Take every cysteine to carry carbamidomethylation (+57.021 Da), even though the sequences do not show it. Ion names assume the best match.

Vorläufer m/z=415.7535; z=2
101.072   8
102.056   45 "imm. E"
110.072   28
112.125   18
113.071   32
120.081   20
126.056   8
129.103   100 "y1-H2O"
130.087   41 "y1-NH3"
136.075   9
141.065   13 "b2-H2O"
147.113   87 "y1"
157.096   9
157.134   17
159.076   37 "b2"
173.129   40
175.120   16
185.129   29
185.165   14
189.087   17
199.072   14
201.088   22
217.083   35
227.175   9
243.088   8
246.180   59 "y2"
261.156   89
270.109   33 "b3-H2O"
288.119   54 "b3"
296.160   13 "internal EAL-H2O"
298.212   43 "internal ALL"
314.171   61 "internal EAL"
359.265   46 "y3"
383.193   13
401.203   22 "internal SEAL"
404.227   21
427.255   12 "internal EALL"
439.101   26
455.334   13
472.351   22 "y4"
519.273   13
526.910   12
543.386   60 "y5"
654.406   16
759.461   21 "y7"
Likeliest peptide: ASEALLVK (confident, 99%)
Modifications: none
Monoisotopic mass: 829.4909 Da
Cleavages seen: 7 of 7
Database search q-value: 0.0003
Source protein: Phosphoenolpyruvate-protein phosphotransferase (ptsI, S5ZX53)
Measured neutral mass: 829.492 Da

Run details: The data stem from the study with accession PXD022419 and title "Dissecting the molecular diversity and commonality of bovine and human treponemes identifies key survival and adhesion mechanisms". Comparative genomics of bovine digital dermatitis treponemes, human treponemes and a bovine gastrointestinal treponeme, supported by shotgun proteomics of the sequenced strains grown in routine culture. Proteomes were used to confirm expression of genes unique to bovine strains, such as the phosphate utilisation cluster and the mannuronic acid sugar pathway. Experimental condition: organism: Treponema pedis; material: cell pellet. The proteins had been digested by trypsin. Spectrometer: Q Exactive.